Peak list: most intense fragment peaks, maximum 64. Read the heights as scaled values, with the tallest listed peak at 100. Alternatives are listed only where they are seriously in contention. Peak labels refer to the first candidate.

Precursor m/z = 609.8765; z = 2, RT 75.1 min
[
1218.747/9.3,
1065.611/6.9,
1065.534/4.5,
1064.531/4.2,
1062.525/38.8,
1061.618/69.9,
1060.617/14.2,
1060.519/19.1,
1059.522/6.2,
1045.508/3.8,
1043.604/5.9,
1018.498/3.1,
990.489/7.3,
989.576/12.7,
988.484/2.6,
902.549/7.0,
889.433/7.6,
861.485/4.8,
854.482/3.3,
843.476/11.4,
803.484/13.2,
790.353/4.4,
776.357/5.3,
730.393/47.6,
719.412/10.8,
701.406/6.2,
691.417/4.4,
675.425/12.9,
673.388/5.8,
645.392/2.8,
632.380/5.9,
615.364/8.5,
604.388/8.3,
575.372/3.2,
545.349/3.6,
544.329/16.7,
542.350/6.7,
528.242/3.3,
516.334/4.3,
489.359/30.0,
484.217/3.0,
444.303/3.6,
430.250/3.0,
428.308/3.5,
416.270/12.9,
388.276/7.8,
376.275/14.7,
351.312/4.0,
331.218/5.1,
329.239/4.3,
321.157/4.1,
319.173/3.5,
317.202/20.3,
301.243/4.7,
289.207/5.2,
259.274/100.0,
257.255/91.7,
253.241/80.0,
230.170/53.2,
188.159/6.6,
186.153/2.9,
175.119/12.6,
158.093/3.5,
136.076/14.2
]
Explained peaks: {"y1+ +K(tmt)": 376.275, "y2+ +I": 489.359, "y3+ +D": 604.388, "y4+ +A": 675.425, "y5+ +Q": 803.484, "y6+ +V": 902.549, "b1+ +(tmt)-S": 317.202, "b2+ +V": 416.270, "b3+ +Q": 544.329, "b4+ +A": 615.364, "b5+ +D": 730.393, "b6+ +I": 843.476, "a1+": 289.207, "a2+": 388.276, "a3+": 516.334, "precursor+": 1218.747, "cleaved tag": 230.170}
Shortlist: {"(tmt)-SVQADIK(tmt)": 0.99}
PTMs: a TMT 6/10/11-plex tag on the N-terminus and a TMT 6/10/11-plex tag on K7; Backbone bonds with an ion: 6 of 6; Stretches of unproven order: none
Further peaks fit a co-eluting peptide: (tmt)-VVNMPEGSR, 2+, precursor 609.33. Ions: y1+ 175.119, y3+ 319.173, b2+ 428.308, b3+ 542.350, b4+ 673.388, y7+ 790.353

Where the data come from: Sample from Mytilus galloprovincialis. Conditions of this sample: run type: fraction series; material: gills; mixed conditions: control, solvent control (acetone) and TDCPP 10 µg/L at 7 and 28 days; extract: high pH reversed-phase peptide fraction; fraction: fraction 4. Digestion: trypsin. Spectrometer: LTQ Orbitrap Elite.